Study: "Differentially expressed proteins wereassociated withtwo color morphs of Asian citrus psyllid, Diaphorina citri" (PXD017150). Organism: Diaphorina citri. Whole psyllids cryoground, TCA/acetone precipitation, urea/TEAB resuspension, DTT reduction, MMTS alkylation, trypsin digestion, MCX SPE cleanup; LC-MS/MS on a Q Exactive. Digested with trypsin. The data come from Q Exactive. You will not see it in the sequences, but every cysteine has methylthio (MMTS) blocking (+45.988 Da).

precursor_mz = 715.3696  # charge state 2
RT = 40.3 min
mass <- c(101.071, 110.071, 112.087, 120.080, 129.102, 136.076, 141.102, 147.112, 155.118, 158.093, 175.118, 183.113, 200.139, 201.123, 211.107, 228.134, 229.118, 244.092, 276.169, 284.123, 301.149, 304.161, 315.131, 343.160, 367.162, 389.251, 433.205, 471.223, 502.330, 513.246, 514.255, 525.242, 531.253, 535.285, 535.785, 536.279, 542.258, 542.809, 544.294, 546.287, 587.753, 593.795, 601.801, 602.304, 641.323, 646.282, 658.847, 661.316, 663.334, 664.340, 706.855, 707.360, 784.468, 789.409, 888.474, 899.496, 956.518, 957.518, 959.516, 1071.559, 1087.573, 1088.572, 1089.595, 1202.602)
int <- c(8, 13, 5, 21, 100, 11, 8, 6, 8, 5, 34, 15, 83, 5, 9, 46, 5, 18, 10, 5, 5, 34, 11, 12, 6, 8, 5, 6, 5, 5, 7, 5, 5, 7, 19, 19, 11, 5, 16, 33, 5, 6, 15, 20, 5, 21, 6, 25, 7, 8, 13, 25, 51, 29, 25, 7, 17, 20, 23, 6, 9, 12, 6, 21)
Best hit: NLDQAVKDLEER
P(correct): 99%
Elemental formula: C59H100N18O23
Precursor mass error: +2.6 ppm
Matched intensity: 53%
Bonds covered: 10 of 11
Organism: Diaphorina citri
Precursor neutral mass: 1428.725 Da
Residues whose order the peaks leave open: N1-L2
Fragment annotation:
175.12 → y1
304.16 → y2
433.21 → y3
546.29 → y4
661.32 → y5
789.41 → y6
888.47 → y7
959.52 → y8
1087.57 → y9
544.29 → y9++
1202.60 → y10
601.80 → y10++
228.13 → b2
343.16 → b3
471.22 → b4
542.26 → b5
641.32 → b6
158.09 → y1-NH3
535.29 → y9-H2O++
211.11 → b2-NH3
200.14 → a2
706.86 → prec-NH3++
201.12 → internal-LD-CO
229.12 → internal-LD
244.09 → internal-DQ
315.13 → internal-DQA
101.07 → immonium Q
112.09 → immonium R-NH3
602.30 → y10++ isotope